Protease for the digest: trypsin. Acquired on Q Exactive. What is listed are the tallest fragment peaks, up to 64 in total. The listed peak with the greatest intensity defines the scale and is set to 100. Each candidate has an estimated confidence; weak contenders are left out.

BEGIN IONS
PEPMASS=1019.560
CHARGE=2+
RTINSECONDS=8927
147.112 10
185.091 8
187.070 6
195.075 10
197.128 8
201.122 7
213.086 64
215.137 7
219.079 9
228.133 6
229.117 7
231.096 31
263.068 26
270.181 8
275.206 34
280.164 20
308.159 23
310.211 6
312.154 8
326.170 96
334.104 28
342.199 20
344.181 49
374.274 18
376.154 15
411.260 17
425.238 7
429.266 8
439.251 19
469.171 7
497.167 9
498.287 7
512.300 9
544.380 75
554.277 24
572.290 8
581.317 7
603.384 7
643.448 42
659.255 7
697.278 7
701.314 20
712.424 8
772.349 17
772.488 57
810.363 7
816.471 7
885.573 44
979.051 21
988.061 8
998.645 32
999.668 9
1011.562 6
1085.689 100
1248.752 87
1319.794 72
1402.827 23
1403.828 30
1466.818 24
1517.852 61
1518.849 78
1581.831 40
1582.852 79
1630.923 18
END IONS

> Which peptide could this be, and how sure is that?
1. ETLIDM[Oxidation]AYSLIEVGLVKK, 99%

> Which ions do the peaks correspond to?
147.112 y1, 197.128 internal TL-H2O, 201.122 internal SL, 213.086 b2-H2O, 215.137 internal TL, 219.079 internal M[Oxidation]A, 229.117 internal ID, 231.096 b2, 263.068 internal DM[Oxidation], 270.181 internal VGL, 275.206 y2, 326.170 b3-H2O, 334.104 internal DM[Oxidation]A, 342.199 internal LID, 344.181 b3, 374.274 y3, 376.154 internal IDM[Oxidation], 439.251 b4-H2O, 469.171 internal M[Oxidation]AYS, 497.167 internal DM[Oxidation]AY, 544.380 y5, 554.277 b5-H2O, 572.290 b5, 643.448 y6, 701.314 b6-H2O, 772.349 b7-H2O, 772.488 y7, 885.573 y8, 998.645 y9, 1085.689 y10, 1248.752 y11, 1319.794 y12, 1402.827 y13-CH4SO, 1403.828 y13-CH4SO M+1, 1466.818 y13, 1517.852 y14-CH4SO, 1518.849 y14-CH4SO M+1, 1581.831 y14, 1630.923 y15-CH4SO

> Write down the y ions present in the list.
y1, y2, y3, y5, y6, y7, y8, y9, y10, y11, y12, y13 and y14.

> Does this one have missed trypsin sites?
The missed-cleavage count is 1, with no cut after K17.

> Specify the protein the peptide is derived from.
NAD-dependent epimerase/dehydratase domain-containing protein (MEDL_32712, A0A8S3SEA7), residues 334 to 351.

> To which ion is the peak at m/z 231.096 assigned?
The m/z 231.096 peak is b2, meaning the first 2 residues (ET), charge 1+.